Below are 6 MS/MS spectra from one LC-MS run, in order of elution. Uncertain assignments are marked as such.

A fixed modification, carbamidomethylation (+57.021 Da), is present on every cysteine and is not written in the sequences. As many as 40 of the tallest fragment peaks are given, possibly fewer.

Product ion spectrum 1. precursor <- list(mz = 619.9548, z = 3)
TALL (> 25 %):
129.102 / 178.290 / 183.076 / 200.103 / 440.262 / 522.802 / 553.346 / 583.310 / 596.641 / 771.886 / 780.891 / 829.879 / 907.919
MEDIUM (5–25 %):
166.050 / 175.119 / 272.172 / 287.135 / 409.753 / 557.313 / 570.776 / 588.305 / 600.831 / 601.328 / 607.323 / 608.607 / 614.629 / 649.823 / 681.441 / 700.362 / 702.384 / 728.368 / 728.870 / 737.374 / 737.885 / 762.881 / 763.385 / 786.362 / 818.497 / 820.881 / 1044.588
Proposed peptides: {"AQSGTDSS(ph)PEHKIPAPR": "95%"}
Annotated peaks: y1 at 175.119 | b2-NH3 at 183.076 | b2 at 200.103 | y2 at 272.172 | b3 at 287.135 | y7²⁺ at 409.753 | y4 at 440.262 | y9²⁺ at 522.802 | y5 at 553.346 | y10-H3PO4²⁺ at 557.313 | y11-H3PO4²⁺ at 600.831 | y11-H3PO4²⁺ isotope at 601.328 | y11²⁺ at 649.823 | y6 at 681.441 | y14-H3PO4²⁺ at 737.374 | y15-H3PO4²⁺ at 780.891 | y14²⁺ at 786.362 | y7 at 818.497 | y15-H2O²⁺ at 820.881 | y15²⁺ at 829.879 | y9 at 1044.588

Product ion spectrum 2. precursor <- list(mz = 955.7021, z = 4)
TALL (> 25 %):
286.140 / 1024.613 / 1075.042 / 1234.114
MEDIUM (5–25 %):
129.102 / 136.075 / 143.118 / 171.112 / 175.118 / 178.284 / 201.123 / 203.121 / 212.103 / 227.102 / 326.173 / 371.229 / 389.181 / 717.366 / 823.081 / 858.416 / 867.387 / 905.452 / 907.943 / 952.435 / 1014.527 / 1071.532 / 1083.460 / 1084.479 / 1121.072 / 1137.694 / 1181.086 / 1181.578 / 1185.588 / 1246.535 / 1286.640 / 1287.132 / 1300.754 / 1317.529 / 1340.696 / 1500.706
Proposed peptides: {"ALCNHDAAVMYPNPDPLETQSGVLDFYGQRPWR as its M+2 isotope": "45%", "ALCNHDAAVMYPN(deam)PDPLETQSGVLDFYGQRPWR as its M+1 isotope": "15%"}
A deamidated peptide is hard to tell from a heavier isotope of the unmodified one.
Annotated peaks for the first candidate: imm. Y at 136.075 | y1 at 175.118 | y15²⁺ at 905.452 | b9 at 952.435 | y18²⁺ at 1075.042 | b10 at 1083.460 | y20²⁺ at 1181.086 | y20²⁺ isotope at 1181.578 | b11 at 1246.535 | y22²⁺ at 1286.640 | y22²⁺ isotope at 1287.132

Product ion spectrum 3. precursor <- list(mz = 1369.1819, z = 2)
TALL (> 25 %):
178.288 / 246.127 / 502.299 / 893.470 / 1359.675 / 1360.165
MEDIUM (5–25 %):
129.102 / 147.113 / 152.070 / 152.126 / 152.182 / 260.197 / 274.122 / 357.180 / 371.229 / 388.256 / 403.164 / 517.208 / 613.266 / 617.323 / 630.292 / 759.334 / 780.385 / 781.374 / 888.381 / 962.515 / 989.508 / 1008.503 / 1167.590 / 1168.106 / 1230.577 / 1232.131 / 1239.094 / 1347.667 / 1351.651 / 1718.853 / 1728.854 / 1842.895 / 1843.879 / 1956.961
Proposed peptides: {"CIENLEELQ(deam)SLRELDLYDNQIK as its M+1 isotope": "90%"}
Annotated peaks: y1-H2O at 129.102 | y1 at 147.113 | a2 at 246.127 | y2 at 260.197 | b2 at 274.122 | y3-NH3 at 371.229 | y3 at 388.256 | b3 at 403.164 | y4 at 502.299 | b4 at 517.208 | b5-NH3 at 613.266 | y5 at 617.323 | b5 at 630.292 | b6 at 759.334 | y6 at 780.385 | b7 at 888.381 | y7 at 893.470 | y16²⁺ at 989.508 | y8 at 1008.503 | y19²⁺ at 1167.590 | b20-NH3²⁺ at 1230.577 | y20²⁺ at 1232.131 | b20²⁺ at 1239.094 | p-H2O²⁺ at 1359.675 | p-NH3²⁺ at 1360.165 | y14-NH3 at 1718.853 | b14 at 1728.854 | b15 at 1843.879 | b16 at 1956.961

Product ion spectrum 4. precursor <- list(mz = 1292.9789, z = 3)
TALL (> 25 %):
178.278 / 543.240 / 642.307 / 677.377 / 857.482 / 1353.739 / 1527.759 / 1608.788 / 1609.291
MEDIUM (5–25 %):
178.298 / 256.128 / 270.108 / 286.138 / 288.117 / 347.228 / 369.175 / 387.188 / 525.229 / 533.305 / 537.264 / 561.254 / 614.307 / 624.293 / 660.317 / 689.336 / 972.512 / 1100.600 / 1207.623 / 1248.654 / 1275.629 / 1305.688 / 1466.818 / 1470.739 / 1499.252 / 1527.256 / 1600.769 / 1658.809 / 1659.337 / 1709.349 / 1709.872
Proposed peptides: {"SSVGETVYGGSDELSDDITQQ(deam)QLLPGVKDPNLWTVK": "30%", "SSVGETVYGGSDELSDDITQ(deam)QQLLPGVKDPNLWTVK": "30%", "SSVGETVYGGSDELSDDITQQQ(deam)LLPGVKDPNLWTVK": "25%"}
Positional isomers that this scan does not fully resolve.
Annotated peaks for the first candidate: b3-H2O at 256.128 | internal-GET-H2O at 270.108 | internal-VGE at 286.138 | internal-GET at 288.117 | y3 at 347.228 | internal-VGET at 387.188 | y4 at 533.305 | b6-H2O at 543.240 | b6 at 561.254 | b7-H2O at 642.307 | b7 at 660.317 | y12²⁺ at 677.377 | y7 at 857.482 | y8 at 972.512 | y9 at 1100.600 | y22²⁺ at 1248.654 | y12 at 1353.739 | y13 at 1466.818 | y26²⁺ at 1470.739 | y27²⁺ at 1499.252 | y28²⁺ at 1527.759 | y29-NH3²⁺ at 1600.769 | y29²⁺ at 1609.291 | y30²⁺ at 1658.809 | y31²⁺ at 1709.349

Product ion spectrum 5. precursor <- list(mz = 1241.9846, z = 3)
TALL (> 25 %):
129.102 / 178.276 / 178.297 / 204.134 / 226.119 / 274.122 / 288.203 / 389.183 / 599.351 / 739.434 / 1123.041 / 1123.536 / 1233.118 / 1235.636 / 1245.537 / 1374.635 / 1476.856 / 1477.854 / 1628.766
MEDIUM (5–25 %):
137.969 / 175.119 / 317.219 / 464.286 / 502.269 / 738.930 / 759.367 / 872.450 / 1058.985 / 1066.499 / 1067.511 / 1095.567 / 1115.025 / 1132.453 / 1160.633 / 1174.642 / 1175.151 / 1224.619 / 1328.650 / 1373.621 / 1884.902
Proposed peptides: {"LCYNSNHENLKPQYLEQLPAQLKQFSLFLGK as its M+3 isotope": "90%"}
Annotated peaks: y1-H2O at 129.102 | y2 at 204.134 | b2 at 274.122 | y3 at 317.219 | internal-PQY at 389.183 | y4 at 464.286 | internal-PQYL at 502.269 | y13²⁺ at 738.930 | y13²⁺ isotope at 739.434 | internal-PQYLEQ at 759.367 | b17²⁺ at 1066.499 | b18²⁺ at 1123.041 | b18²⁺ isotope at 1123.536 | b9 at 1132.453 | y20²⁺ at 1174.642 | y20²⁺ isotope at 1175.151 | b10 at 1245.537 | b11 at 1373.621 | b11 isotope at 1374.635 | y13 at 1476.856 | y13 isotope at 1477.854

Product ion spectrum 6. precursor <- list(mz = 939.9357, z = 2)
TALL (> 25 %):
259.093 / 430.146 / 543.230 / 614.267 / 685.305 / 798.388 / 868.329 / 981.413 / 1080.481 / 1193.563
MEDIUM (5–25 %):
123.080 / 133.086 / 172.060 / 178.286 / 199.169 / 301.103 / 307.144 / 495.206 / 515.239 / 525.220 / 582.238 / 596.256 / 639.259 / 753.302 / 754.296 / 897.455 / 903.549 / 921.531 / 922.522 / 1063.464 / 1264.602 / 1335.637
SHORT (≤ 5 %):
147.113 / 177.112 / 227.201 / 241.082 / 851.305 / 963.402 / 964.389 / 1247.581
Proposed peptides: unidentified

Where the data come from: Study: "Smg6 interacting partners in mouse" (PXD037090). Species sampled: Mus musculus. The study asks how the NMD endonuclease SMG6 acts in male germ cells and whether it links to the chromatoid body and the piRNA pathway. Testis lysates from adult mice were immunoprecipitated with anti-SMG6, anti-SMG7 or rabbit IgG control, and the bound proteins were identified by mass spectrometry. The sample: material: chromatoid body from testis; genotype: control (Smg6 floxed, Ngn3-Cre negative); extract: DDX4 immunoprecipitation (chromatoid body isolation). The digestion used trypsin. Fragmentation was carried out by HCD, with LTQ Orbitrap Elite as the instrument.